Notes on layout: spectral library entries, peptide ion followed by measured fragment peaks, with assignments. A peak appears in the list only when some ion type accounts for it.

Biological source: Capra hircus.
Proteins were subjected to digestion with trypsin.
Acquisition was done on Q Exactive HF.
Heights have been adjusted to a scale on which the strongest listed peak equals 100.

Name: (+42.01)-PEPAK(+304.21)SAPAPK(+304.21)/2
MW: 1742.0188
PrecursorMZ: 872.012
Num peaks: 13
305.209 16 cleaved tag
451.314 12 y1
548.366 100 y2
619.403 8 y3
716.455 66 y4
787.493 12 y5
841.498 3 a5
869.505 10 b5
874.525 7 y6
938.509 4 b6-H2O
956.529 10 b6
999.569 4 a7
1027.563 9 b7
Confidence: very high

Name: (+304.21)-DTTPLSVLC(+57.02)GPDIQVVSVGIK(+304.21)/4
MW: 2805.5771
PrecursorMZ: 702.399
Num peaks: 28
133.043 17 C(cam) immonium
159.113 15 SV-CO internal
187.108 11 SV internal
213.087 26 PD internal
218.058 7 C(+57.02)G internal
228.134 9 QV internal
280.166 46 PLS-H2O internal
298.175 18 PLS internal
305.208 10 cleaved tag
420.234 20 b1
451.314 78 y1
503.269 7 b2-H2O
521.284 15 b2
564.397 19 y2
604.321 38 b3-H2O
621.423 70 y3
622.329 100 b3
720.487 11 y4
804.469 8 a5
807.519 36 y5
832.461 20 b5
901.489 77 b6-H2O
906.585 17 y6
919.499 38 b6
1000.563 25 b7-H2O
1005.648 10 y7
1018.559 25 b7
1131.656 21 b8
Confidence: very high

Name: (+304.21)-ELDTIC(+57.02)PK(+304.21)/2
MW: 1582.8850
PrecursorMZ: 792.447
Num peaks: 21
133.043 15 C(cam) immonium
305.209 20 cleaved tag
406.255 15 a1
434.251 100 b1
451.314 28 y1
519.341 11 a2
547.338 32 b2
548.367 66 y2
644.345 5 b3-H2O
662.363 77 b3
691.376 6 y3-NH3
708.397 19 y3
735.415 7 a4
745.397 33 b4-H2O
763.410 57 b4
848.503 10 a5
858.484 20 b5-H2O
876.492 28 b5
922.527 5 y5
1008.525 10 a6
1036.521 17 b6
Confidence: very high

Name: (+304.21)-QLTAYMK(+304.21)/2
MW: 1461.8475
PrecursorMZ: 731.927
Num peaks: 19
104.053 9 M immonium
136.076 33 Y immonium
305.210 28 cleaved tag
405.274 14 a1
433.268 100 b1
451.315 30 y1
518.359 9 a2
546.354 33 b2
582.360 7 y2
629.392 11 b3-H2O
647.399 15 b3
700.428 11 b4-H2O
718.433 36 b4
745.419 18 y3
816.460 7 y4
881.502 22 b5
917.510 14 y5
1012.534 7 b6
1030.573 11 y6
Confidence: very high

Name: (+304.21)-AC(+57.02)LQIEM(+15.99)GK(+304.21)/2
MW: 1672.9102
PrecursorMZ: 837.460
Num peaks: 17
102.055 10 E immonium
305.209 21 cleaved tag
348.251 15 a1
376.245 91 b1
451.314 21 y1
508.344 17 y2
536.279 56 b2
591.378 29 y3-CH4SO
621.369 18 a3
649.363 51 b3
720.415 24 y4-CH4SO
749.429 14 a4
777.420 100 b4
833.497 12 y5-CH4SO
890.498 49 b5
1019.547 32 b6
1102.577 11 b7-CH4SO
Confidence: very high